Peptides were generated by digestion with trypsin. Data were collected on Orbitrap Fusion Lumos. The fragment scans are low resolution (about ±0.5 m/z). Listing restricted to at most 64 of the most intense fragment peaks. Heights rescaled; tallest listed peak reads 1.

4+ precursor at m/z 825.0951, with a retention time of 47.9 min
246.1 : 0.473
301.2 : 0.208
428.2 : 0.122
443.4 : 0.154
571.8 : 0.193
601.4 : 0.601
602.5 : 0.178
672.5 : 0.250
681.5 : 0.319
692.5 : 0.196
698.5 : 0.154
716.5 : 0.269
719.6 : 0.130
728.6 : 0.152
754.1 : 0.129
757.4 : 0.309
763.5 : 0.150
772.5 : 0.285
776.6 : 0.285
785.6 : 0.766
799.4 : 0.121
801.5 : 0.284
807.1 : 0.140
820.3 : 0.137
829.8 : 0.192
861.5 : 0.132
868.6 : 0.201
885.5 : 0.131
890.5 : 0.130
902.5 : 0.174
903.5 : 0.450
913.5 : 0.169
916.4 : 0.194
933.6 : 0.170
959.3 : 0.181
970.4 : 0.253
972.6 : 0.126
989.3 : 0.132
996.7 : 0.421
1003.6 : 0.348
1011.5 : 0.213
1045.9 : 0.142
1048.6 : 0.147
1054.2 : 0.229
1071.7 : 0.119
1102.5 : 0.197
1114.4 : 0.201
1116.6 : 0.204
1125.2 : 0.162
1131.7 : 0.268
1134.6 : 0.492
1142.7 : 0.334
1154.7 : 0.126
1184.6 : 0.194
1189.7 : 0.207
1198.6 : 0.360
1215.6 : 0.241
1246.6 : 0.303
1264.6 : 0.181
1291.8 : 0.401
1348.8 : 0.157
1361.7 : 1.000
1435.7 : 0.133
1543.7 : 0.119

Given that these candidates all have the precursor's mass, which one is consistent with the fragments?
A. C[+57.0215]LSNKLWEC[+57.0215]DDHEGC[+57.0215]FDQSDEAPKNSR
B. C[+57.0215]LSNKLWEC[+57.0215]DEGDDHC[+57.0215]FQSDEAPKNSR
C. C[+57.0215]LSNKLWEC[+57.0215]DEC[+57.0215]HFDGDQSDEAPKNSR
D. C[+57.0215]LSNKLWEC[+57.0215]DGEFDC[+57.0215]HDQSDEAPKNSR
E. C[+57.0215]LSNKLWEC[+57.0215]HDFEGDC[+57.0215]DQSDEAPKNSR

Final answer: D, C[+57.0215]LSNKLWEC[+57.0215]DGEFDC[+57.0215]HDQSDEAPKNSR. b and y ions that find a matching peak: 17 for A, 20 for B, 18 for C, 23 for D and 17 for E.

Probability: 0.99
Peak annotations: {"246.1": "a2", "301.2": "y5^2", "601.4": "y5", "602.5": "y5+i", "672.5": "y6", "692.5": "y12^2", "698.5": "b6-18", "716.5": "b6", "763.5": "y13-18^2", "772.5": "y13^2", "801.5": "y7", "829.8": "y14^2", "861.5": "y21^3", "885.5": "b7-17", "902.5": "b7", "903.5": "y15^2", "916.4": "y8", "996.7": "y17^2", "1003.6": "y9", "1054.2": "y18^2", "1125.2": "y19-18^2", "1131.7": "y10", "1189.7": "y20-18^2", "1198.6": "y20^2", "1246.6": "y11", "1291.8": "y21^2", "1543.7": "y13"}